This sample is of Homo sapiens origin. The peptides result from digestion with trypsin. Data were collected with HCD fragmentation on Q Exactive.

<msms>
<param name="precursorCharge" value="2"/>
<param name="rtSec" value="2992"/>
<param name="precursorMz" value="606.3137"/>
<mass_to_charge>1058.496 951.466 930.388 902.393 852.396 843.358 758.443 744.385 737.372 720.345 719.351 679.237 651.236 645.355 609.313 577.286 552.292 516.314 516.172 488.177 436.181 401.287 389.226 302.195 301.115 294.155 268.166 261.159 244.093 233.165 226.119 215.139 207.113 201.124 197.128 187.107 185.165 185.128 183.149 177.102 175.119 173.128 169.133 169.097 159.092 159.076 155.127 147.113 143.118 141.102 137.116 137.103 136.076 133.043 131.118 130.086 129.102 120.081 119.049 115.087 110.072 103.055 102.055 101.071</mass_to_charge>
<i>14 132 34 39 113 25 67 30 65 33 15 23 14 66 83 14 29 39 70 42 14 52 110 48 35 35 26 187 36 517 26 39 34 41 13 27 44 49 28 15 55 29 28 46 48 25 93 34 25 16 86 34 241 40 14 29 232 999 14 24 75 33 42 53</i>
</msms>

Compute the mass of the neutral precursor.
Multiplying (m/z − 1.00728) by 2 gives a neutral mass of 1210.613 Da.

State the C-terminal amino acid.
K, that is, lysine.

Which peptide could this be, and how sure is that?
FLVDQGYSFK[Label:13C(6)15N(2)] (confidence 99%)

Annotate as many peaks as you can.
120.081 F immonium
233.165 a_2
136.076 Y immonium
261.159 b_2
951.466 y_8
852.396 y_7
389.226 y_3
155.127 y_1
137.116 y_1-H2O
609.313 y_5
737.372 y_6
101.071 Q immonium
302.195 y_2
244.093 internal-DQ
301.115 internal-DQG
720.345 y_6-NH3
552.292 y_4
719.351 y_6-H2O
436.181 internal-QGYS

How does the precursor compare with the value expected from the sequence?
The m/z calculates to 606.3130, so the error is +1.2 ppm.

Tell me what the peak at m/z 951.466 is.
The signal at m/z 951.466 corresponds to y_8, namely the last 8 residues (VDQGYSFK), charge 1+.

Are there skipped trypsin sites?
None were missed.

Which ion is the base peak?
The peak at m/z 120.081 belongs to F immonium, i.e. the immonium ion of phenylalanine.